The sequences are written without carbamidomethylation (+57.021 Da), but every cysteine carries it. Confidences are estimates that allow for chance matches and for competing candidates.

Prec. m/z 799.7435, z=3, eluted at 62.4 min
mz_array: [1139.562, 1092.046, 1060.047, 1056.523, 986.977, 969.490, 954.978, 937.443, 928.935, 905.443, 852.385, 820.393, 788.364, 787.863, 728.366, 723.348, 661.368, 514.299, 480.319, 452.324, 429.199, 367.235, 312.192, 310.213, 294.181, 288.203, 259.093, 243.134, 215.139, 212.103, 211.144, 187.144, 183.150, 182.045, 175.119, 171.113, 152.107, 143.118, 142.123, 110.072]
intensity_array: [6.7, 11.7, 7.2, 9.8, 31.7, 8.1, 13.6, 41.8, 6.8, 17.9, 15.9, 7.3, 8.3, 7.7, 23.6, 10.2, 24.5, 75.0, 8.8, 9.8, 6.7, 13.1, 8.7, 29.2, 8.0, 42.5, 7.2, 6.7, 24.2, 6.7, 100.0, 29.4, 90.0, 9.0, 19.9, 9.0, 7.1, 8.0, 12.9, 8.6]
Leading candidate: LTPLVGLEELEM(ox)SGNHFPEIR
ID confidence: 99%
Modifications: oxidation on M12
Theoretical neutral mass: 2396.2046 Da
Protein: Leucine-rich repeat-containing protein 4 (LRRC4, Q9HBW1)
Residues: 214-234
Order taken from the database: L1-T2, G6-L7, L10-M12, G14-H16, P18-E19
Identified fragments: imm. H (110.072); int GL-CO (143.118); int GL (171.113); y1+ (175.119); int PL-CO (183.150); a2+ (187.144); int PL (211.144); b2+ (215.139); int LE (243.134); int EE (259.093); y2+ (288.203); b3-H2O+ (294.181); int PLV (310.213); b3+ (312.192); int PLVG (367.235); int GLEE (429.199); int PLVGL (480.319); y4+ (514.299); y5+ (661.368); y12++ (723.348); y19+++ (728.366); y13++ (787.863); y13++ iso1 (788.364); y14-CH4SO++ (820.393); y14++ (852.385); y16-CH4SO++ (905.443); y16-NH3++ (928.935); y16++ (937.443); y17-CH4SO++ (954.978); y8+ (969.490); y17++ (986.977); y9+ (1056.523); y19-CH4SO++ (1060.047); y19++ (1092.046); y10-CH4SO+ (1139.562)

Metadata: Organism: Homo sapiens. MS/MS fragmentation: HCD.